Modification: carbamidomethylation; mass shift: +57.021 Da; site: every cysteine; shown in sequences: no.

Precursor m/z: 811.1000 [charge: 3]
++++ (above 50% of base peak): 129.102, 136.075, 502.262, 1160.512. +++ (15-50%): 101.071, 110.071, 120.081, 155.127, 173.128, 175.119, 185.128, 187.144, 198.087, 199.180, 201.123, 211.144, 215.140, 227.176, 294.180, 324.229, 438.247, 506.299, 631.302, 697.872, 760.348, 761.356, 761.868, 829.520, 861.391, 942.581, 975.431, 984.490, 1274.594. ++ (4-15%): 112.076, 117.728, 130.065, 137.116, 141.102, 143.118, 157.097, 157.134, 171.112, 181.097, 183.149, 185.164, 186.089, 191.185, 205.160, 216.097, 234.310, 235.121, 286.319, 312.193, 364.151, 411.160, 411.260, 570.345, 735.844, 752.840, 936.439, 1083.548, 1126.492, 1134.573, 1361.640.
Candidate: LTKYPLLLQSIGQNTEEPTER via the M+1 peak
Posterior probability: 80%
Alternatives: LTKYPLLLQ(deam)SIGQNTEEPTER (confidence 10%)
Labelled peaks (top candidate): 101.071 = imm Q, 136.075 = imm Y, 175.119 = y1, 187.144 = a2, 215.140 = b2, 324.229 = PLL internal, 502.262 = y4, 506.299 = b4, 570.345 = b10-H2O(2+), 631.302 = y5, 735.844 = y13-H2O(2+), 760.348 = y6, 761.356 = y6+i, 829.520 = b7, 861.391 = y7, 975.431 = y8, 1160.512 = y10

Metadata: Organism: Homo sapiens. The sample: material: formalin-fixed paraffin-embedded tumor tissue; clinical group: diffuse large B-cell lymphoma; mixed: patient tumor and super-SILAC cell line standard; extract: tryptic peptides, strong anion exchange fractionation. Digestion was done with trypsin. Fragmentation technique: HCD.